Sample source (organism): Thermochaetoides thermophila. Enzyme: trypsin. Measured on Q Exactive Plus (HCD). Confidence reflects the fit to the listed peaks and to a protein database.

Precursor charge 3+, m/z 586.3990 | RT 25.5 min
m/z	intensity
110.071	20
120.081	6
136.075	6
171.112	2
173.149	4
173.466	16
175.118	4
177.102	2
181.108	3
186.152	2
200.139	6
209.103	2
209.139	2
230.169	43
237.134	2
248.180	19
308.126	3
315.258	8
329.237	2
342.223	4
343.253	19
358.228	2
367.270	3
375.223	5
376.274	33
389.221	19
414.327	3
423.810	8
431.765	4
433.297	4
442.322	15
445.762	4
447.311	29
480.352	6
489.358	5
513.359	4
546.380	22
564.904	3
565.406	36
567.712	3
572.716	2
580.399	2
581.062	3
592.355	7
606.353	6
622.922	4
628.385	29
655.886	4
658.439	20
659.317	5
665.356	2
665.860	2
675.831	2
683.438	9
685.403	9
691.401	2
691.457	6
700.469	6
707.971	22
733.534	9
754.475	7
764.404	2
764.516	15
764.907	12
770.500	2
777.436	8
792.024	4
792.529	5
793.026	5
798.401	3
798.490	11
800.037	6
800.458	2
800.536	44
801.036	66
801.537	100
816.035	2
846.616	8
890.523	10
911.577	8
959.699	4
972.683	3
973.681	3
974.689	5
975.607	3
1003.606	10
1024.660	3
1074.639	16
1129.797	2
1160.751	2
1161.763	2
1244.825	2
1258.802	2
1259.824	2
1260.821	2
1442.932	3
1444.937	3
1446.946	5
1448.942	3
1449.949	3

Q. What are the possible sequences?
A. (tmt)-LVADGLIIK(tmt)K(tmt) (confident)

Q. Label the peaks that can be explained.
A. 230.169 = tag ion, 565.406 = y(6)^2+, 376.274 = y(1), 628.385 = b(4), 707.971 = y(9)^2+, 658.439 = y(8)^2+, 343.253 = b(1), 442.322 = b(2), 798.490 = b(6), 733.534 = y(2), 685.403 = b(5), 423.810 = y(3)^2+, 846.616 = y(3), 315.258 = a(1), 911.577 = b(7), 691.457 = b(9)^2+, 480.352 = y(4)^2+, 513.359 = b(3), 622.922 = y(7)^2+, 959.699 = y(4), 367.270 = y(2)^2+, 1024.660 = b(8), 414.327 = a(2), 580.399 = parent-18^3+, 1244.825 = y(7), 770.500 = a(6), 1129.797 = y(6)

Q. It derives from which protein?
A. Ribosomal protein L19 (CTHT_0047080, G0S9T3, Chaetomium thermophilum), residues 2750 to 2759.

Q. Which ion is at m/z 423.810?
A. mz=423.810; ion=y(3)^2+; description=the last 3 residues (IKK), charge 2+

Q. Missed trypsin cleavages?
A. The number of missed sites is 1: after K9.